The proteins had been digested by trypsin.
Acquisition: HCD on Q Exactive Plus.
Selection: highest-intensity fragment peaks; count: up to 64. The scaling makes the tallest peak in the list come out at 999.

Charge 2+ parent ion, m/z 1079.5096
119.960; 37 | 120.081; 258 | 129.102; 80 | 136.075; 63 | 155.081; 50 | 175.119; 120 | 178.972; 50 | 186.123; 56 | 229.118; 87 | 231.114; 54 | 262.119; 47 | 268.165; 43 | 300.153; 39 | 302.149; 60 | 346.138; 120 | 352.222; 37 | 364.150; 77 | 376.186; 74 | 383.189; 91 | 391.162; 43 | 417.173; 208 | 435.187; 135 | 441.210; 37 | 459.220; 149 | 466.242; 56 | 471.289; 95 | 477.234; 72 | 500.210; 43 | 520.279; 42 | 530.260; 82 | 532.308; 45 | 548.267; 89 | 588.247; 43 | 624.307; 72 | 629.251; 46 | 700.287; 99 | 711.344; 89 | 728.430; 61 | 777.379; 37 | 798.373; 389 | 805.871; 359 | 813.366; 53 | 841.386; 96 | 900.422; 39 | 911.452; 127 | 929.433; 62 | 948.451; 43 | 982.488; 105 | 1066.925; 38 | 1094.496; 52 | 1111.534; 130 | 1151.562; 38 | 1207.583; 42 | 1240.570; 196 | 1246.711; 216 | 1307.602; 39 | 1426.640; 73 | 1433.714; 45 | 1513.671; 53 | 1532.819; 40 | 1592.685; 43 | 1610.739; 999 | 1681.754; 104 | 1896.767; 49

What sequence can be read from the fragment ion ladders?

The precursor at m/z 1079.5096, charge 2+, has a neutral mass of 2157.005 Da.

y series read C-terminus first; origin at water plus a proton (19.018):
y1 175.119: +156.101 = R
y? 466.242: +291.123 = a gap that could be Q + Y
y? 624.307: +158.065 = a gap that could be A + S, or G + T
y? 711.344: +87.037 = S
y? 798.373: +87.029 = S
y? 911.452: +113.079 = L/I
y? 982.488: +71.036 = A
y? 1111.534: +129.046 = E
y? 1240.570: +129.036 = E
y? 1426.640: +186.070 = W
y? 1513.671: +87.031 = S
y? 1610.739: +97.068 = P
From the last y ion to the whole peptide (MH+): 547.27 = an open gap

b ions, from the N-terminus, starting at a proton (1.007):
b2 229.118: +228.111 = a gap that could be D + L/I, or E + V, or M + P
b3 376.186: +147.068 = F
b4 477.234: +101.048 = T
b5 548.267: +71.033 = A

Reading, N- to C-terminus: [gap 228.111]FTAPSWEEALSS[gap 158.065][gap 291.123]R (unresolved stretches are given as masses). L stands for leucine or isoleucine, which have the same mass.

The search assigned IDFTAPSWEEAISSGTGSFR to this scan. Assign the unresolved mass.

228.111 Da is ID, whose residues add up to 228.111.
158.065 Da is GT, whose residues add up to 158.069.
291.123 Da is GSF, whose residues add up to 291.122.
The whole peptide comes to 2157.001 Da, against 2157.005 measured.

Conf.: 0.99
What each peak is: 1610.739 = y15, 798.373 = y8, 805.871 = y15²⁺, 120.081 = Imm-F, 1240.570 = y12, 459.220 = b4-H2O, 435.187 = int(DFTA), 1111.534 = y11, 911.452 = y9, 175.119 = y1, 346.138 = int(DFT-H2O), 982.488 = y10, 1681.754 = y16, 700.287 = int(PSWEEA), 841.386 = y16²⁺, 711.344 = y7, 548.267 = b5, 229.118 = b2, 530.260 = b5-H2O, 364.150 = int(DFT), 376.186 = b3, 1426.640 = y13, 624.307 = y6, 477.234 = b4, 466.242 = y4, 1513.671 = y14, 1094.496 = y11-NH3, 629.251 = int(PSWEE), 500.210 = int(PSWE), 900.422 = b8-H2O